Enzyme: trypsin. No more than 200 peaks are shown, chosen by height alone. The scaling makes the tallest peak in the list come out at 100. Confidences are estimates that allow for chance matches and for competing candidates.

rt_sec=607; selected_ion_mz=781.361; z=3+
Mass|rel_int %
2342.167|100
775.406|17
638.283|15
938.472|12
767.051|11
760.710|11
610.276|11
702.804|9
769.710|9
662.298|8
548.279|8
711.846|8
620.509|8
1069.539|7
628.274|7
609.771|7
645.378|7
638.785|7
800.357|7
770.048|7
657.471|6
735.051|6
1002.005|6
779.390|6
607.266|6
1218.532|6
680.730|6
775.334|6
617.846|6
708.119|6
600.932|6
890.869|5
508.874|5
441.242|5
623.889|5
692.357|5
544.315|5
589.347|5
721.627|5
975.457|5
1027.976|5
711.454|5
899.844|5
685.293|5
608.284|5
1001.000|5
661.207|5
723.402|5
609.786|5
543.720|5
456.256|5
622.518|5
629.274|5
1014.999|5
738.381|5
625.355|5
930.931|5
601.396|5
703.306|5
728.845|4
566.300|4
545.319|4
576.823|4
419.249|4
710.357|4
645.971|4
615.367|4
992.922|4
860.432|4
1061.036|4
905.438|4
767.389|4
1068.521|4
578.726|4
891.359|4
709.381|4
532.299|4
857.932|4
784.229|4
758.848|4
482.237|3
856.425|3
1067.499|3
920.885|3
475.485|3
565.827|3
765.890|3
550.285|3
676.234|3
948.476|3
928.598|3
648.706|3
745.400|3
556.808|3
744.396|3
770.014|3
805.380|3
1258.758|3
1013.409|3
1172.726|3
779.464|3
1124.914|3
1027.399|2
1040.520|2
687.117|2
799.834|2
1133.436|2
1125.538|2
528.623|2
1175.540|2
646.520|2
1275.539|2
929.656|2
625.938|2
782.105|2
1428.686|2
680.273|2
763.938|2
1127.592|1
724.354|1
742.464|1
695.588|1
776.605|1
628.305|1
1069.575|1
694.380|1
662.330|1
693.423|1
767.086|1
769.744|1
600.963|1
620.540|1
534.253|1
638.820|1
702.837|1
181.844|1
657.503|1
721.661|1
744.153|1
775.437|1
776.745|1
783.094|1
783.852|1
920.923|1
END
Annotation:
y5	544.315
y7 +EA	744.396
y11	1218.532
y11++	609.771
y12 +G	1275.539
y12++	638.283
y13++ +E	702.804
b4	548.279
b5 +N	662.330
b6 +L	775.406
b7 +Y	938.472
b8 +E	1067.499
b8++	534.253
b13++	799.834
y4-NH3	456.256
y14-H2O++	775.334
b15-H2O++	890.869
b15-NH3++	891.359
y12++ 13C	638.785
y13++ 13C	703.306
ID: YRVENLYEGPM[Oxidation]DDEAANAIR, 90%
Formula: C99H152N28O36S; Theoretical neutral mass: 2341.0645 Da; Explained intensity: 18%; Backbone bonds with an ion: 8 of 19; Neutral mass: 2341.061 Da; Residues whose order the peaks leave open: Y1-E4, P10-D13, E14-A15, A16-R20